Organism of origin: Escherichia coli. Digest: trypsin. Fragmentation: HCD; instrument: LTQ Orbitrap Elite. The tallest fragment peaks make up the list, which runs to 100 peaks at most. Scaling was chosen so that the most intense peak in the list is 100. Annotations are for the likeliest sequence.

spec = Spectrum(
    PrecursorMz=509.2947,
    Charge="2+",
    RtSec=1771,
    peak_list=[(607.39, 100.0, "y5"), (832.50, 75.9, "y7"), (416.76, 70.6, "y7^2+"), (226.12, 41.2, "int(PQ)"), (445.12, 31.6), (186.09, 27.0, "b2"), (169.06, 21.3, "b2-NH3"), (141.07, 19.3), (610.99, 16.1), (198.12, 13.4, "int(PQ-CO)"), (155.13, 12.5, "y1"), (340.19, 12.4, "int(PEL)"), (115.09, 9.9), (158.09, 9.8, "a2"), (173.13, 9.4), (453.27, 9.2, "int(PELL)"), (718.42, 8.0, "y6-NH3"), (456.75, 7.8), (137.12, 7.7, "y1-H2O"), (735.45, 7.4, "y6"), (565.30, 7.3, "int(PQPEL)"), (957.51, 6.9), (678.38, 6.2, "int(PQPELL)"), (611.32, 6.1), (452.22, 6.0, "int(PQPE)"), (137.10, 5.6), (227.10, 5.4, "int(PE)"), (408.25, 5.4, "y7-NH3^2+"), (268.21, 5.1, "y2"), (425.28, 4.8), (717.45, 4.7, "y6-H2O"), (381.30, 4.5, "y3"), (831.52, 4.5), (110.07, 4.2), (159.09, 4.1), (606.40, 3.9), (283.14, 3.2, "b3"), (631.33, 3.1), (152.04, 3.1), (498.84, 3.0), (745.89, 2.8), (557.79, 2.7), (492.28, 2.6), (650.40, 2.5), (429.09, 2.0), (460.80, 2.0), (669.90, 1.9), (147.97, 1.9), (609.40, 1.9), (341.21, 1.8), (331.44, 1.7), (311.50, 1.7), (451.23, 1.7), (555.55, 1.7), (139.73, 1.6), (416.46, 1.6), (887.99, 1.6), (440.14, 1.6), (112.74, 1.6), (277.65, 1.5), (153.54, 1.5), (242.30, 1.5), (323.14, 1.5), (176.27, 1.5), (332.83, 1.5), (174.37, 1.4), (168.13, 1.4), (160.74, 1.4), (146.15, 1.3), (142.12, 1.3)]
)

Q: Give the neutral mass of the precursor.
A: 1016.575 Da, which is the difference m/z − 1.00728 multiplied by 2.

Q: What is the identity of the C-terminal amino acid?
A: Lysine (K).

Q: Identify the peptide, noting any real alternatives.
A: ANPQPELLK[Label:13C(6)15N(2)]
Match confidence: high

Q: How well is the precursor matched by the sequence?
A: With a calculated m/z of 509.2946, the error comes to +0.2 ppm.